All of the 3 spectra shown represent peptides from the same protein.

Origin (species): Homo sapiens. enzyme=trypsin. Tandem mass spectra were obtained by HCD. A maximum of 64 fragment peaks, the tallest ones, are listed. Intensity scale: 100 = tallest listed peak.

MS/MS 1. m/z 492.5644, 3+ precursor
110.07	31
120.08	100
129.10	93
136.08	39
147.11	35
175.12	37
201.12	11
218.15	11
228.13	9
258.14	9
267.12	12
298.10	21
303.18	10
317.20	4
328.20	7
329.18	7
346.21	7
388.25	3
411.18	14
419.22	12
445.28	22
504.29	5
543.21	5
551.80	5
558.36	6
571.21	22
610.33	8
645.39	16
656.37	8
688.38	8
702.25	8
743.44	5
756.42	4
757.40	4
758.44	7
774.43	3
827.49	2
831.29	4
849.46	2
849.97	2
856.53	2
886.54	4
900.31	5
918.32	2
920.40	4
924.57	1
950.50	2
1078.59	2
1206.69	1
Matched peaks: 147.11 = y1 | 218.15 = y2 | 346.21 = y3 | 445.28 = y4 | 558.36 = y5 | 645.39 = y6 | 774.43 = y7 | 298.10 = b2 | 411.18 = b3 | 571.21 = b4 | 702.25 = b5 | 831.29 = b6 | 918.32 = b7 | 129.10 = y1-H2O | 201.12 = y2-NH3 | 328.20 = y3-H2O | 329.18 = y3-NH3 | 756.42 = y7-H2O | 757.40 = y7-NH3 | 900.31 = b7-H2O | 543.21 = a4 | 110.07 = imm(H)
Possible sequences:
1. C(+57.02)HLC(+57.02)MESIVQAK 99%

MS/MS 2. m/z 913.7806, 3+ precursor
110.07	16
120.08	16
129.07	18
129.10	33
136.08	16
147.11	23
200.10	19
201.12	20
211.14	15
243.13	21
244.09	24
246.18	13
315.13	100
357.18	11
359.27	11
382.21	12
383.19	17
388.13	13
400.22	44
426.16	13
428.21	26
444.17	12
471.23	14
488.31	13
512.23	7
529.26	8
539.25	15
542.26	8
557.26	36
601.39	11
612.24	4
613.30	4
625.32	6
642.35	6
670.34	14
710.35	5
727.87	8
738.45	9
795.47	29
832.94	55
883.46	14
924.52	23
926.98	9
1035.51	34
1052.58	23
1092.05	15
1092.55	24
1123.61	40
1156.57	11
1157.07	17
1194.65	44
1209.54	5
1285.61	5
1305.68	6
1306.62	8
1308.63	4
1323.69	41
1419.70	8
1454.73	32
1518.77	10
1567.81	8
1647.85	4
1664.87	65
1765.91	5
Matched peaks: 147.11 = y1 | 246.18 = y2 | 359.27 = y3 | 488.31 = y4 | 601.39 = y5 | 738.45 = y6 | 795.47 = y7 | 924.52 = y8 | 1052.58 = y9 | 1123.61 = y10 | 1194.65 = y11 | 1323.69 = y12 | 1454.73 = y13 | 727.87 = y13(2+) | 1567.81 = y14 | 1664.87 = y15 | 832.94 = y15(2+) | 1765.91 = y16 | 883.46 = y16(2+) | 926.98 = y17(2+) | 1035.51 = y19(2+) | 1092.05 = y20(2+) | 1156.57 = y21(2+) | 129.07 = b2 | 200.10 = b3 | 315.13 = b4 | 428.21 = b5 | 557.26 = b6 | 670.34 = b7 | 1285.61 = b13 | 129.10 = y1-H2O | 1305.68 = y12-H2O | 1647.85 = y15-NH3 | 539.25 = b6-H2O | 400.22 = a5 | 529.26 = a6 | 642.35 = a7 | 211.14 = int. PL | 243.13 = int. IE | 244.09 = int. GAD | 357.18 = int. GADI | 471.23 = int. PLME | 542.26 = int. PLMEA | 613.30 = int. PLMEAA | 110.07 = imm(H) | 1092.55 = y20(2+) iso1 | 1157.07 = y21(2+) iso1
Possible sequences:
1. AGADIELGC(+57.02)STPLMEAAQEGHLELVK 99%

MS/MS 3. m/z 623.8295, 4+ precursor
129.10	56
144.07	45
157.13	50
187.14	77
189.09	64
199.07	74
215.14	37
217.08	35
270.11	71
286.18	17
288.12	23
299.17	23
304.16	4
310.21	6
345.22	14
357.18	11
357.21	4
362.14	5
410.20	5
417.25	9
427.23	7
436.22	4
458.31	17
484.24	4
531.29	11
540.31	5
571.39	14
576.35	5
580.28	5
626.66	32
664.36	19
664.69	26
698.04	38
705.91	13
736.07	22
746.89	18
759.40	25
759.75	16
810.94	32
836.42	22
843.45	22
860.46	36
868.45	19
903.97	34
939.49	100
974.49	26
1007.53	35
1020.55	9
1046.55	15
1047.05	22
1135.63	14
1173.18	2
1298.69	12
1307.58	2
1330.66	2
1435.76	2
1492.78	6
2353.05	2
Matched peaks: 345.22 = y3 | 458.31 = y4 | 571.39 = y5 | 860.46 = y7 | 1007.53 = y8 | 1135.63 = y9 | 1298.69 = y10 | 1435.76 = y11 | 1492.78 = y12 | 746.89 = y12(2+) | 810.94 = y13(2+) | 868.45 = y14(2+) | 903.97 = y15(2+) | 939.49 = y16(2+) | 626.66 = y16(3+) | 664.36 = y17(3+) | 1046.55 = y18(2+) | 698.04 = y18(3+) | 217.08 = b2 | 288.12 = b3 | 199.07 = b2-H2O | 270.11 = b3-H2O | 484.24 = b5-H2O | 189.09 = a2 | 187.14 = int. LT-CO | 215.14 = int. LT | 286.18 = int. TAL | 357.21 = int. TIAA | 664.69 = y17(3+) iso1 | 1047.05 = y18(2+) iso1
Possible sequences:
1. DTALTIAADKGHYKFC(+57.02)ELLIGR 99%

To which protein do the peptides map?
Ankyrin repeat domain-containing protein 17 (ANKRD17, O75179).